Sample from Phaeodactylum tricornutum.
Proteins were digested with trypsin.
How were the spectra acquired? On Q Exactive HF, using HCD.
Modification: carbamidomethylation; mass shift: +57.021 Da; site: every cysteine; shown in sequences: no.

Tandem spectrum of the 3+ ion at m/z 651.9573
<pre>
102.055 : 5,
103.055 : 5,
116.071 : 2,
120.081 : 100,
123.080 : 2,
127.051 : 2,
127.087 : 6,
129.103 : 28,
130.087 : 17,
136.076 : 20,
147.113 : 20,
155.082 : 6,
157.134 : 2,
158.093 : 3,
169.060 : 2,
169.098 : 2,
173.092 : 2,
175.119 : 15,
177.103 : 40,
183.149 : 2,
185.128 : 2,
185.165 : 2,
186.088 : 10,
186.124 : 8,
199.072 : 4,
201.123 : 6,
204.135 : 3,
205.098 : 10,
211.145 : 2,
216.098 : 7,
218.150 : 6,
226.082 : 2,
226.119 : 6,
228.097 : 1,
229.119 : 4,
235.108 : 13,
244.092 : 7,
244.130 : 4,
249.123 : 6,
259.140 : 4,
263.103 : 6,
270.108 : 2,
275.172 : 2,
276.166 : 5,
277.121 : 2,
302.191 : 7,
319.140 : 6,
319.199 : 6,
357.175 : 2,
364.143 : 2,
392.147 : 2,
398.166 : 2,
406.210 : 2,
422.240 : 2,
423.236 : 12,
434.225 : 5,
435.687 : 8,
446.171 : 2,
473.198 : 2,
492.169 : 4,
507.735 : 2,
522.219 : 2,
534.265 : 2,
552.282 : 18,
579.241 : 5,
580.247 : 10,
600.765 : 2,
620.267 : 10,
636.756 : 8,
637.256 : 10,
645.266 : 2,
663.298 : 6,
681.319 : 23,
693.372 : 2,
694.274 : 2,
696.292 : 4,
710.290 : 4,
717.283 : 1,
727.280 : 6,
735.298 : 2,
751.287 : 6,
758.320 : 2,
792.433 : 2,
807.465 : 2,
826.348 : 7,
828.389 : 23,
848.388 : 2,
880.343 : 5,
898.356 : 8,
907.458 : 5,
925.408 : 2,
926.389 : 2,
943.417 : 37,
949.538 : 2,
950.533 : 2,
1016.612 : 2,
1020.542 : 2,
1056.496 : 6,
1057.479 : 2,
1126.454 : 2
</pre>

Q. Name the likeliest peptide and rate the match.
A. YDKN[Deamidated]GDGFIDFEEFTR
Estimated confidence: 95%

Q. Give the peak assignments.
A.
- 102.06: imm(E)
- 120.08: imm(F)
- 136.08: imm(Y)
- 158.09: y1-NH3
- 175.12: y1
- 177.10: internal GF-CO
- 201.12: internal ID-CO
- 205.10: internal GF
- 229.12: internal ID
- 235.11: internal DF-CO
- 244.13: internal DK
- 249.12: internal FT
- 259.14: y2-NH3
- 263.10: internal DF
- 276.17: y2
- 392.15: internal DFE
- 406.21: y3-NH3
- 423.24: y3
- 522.22: b4
- 534.27: y4-H2O
- 552.28: y4
- 579.24: b5
- 681.32: y5
- 694.27: b6
- 751.29: b7
- 828.39: y6
- 880.34: b8-H2O
- 898.36: b8
- 925.41: y7-H2O
- 926.39: y7-NH3
- 943.42: y7
- 1056.50: y8
- 1126.45: b10

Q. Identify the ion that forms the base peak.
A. The m/z 120.081 peak is imm(F), meaning the immonium ion of phenylalanine.

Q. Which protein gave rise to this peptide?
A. Isocitrate dehydrogenase [NAD(+)] 1, mitochondrial (IDH1, B7G620), residues 511 to 526.